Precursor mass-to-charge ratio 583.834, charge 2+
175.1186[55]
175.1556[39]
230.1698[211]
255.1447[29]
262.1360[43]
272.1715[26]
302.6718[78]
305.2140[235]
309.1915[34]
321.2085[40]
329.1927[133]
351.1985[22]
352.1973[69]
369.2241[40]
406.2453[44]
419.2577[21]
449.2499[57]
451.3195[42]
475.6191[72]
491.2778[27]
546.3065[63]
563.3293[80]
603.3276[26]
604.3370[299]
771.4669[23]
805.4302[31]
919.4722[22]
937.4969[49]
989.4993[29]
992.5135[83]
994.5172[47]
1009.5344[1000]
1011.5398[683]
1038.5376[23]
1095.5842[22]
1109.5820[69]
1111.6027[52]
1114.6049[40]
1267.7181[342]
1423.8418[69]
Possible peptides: {"(tmtpro)-GGQGPPPPR": 0.99}
Modified residues: a TMTpro tag on the N-terminus | Formula: C45[13C]7H84N14[15N]2O14 | Intensity explained: 24% | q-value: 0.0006 | Protein: Protein PRRC2A (Prrc2a, Q7TSC1) | Precursor neutral mass: 1165.653 Da
Ion assignments: 175.1186 y1 | 272.1715 y2 | 369.2241 y3 | 563.3293 y5 | 805.4302 y8 | 419.2577 b2 | 604.3370 b4 | 255.1447 y2-NH3 | 352.1973 y3-NH3 | 449.2499 y4-NH3 | 546.3065 y5-NH3 | 603.3276 y6-NH3 | 305.2140 tag ion

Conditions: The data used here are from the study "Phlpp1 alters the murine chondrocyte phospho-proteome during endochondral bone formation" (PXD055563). Organism: Mus musculus. Experimental condition: material: chondrocytes; extract: total protein (unenriched); fraction: 05. Enzyme used for proteolysis: trypsin. Note that the instrument was Orbitrap Fusion Lumos.